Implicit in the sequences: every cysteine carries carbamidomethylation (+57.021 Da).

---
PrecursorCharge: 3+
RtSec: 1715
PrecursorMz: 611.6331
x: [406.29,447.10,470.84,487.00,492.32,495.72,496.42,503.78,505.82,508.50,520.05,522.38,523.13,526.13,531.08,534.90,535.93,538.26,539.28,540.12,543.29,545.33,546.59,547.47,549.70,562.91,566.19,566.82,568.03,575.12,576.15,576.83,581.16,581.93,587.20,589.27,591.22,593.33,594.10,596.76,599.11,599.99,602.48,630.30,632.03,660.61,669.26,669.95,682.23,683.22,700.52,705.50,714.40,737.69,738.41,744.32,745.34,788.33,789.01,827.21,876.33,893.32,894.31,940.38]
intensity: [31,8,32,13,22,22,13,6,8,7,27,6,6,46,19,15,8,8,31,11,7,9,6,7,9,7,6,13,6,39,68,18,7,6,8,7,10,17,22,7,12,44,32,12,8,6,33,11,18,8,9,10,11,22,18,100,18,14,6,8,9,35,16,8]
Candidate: WATHGEPNPVNSHPQR[Label:13C(6)]
Est. probability: 99%
Mods: a heavy SILAC label on R16
Elemental formula: C73[13C]6H115N27O24
Calculated monoisotopic mass: 1831.8810 Da
Error: -1.9 ppm
Cleavages seen: 11 of 15
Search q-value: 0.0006
Species: Mus musculus
Precursor neutral mass: 1831.877 Da
Order not shown by the fragments: W1-A2, G5-E6, P7-N8, P14-Q15
What each peak is: y3 at 406.29 | b8++ at 447.10 | y8++ at 470.84 | b9++ at 495.72 | y14+++ at 526.13 | y4 at 543.29 | b10++ at 545.33 | y10++ at 576.15 | b11++ at 602.48 | y5 at 630.30 | y12++ at 669.26 | b6 at 682.23 | b6 isotope at 683.22 | b13++ at 714.40 | y13++ at 737.69 | y6 at 744.32 | y6 isotope at 745.34 | y14++ at 788.33 | b15++ at 827.21 | b8 at 893.32 | b8 isotope at 894.31 | y8 at 940.38

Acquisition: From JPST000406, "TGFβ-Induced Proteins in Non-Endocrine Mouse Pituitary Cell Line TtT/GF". The material is from Mus musculus. Enzymatic digestion was performed using trypsin. The measurements were made on LTQ Orbitrap. Fragment masses are of low resolution, good to about 0.5 m/z.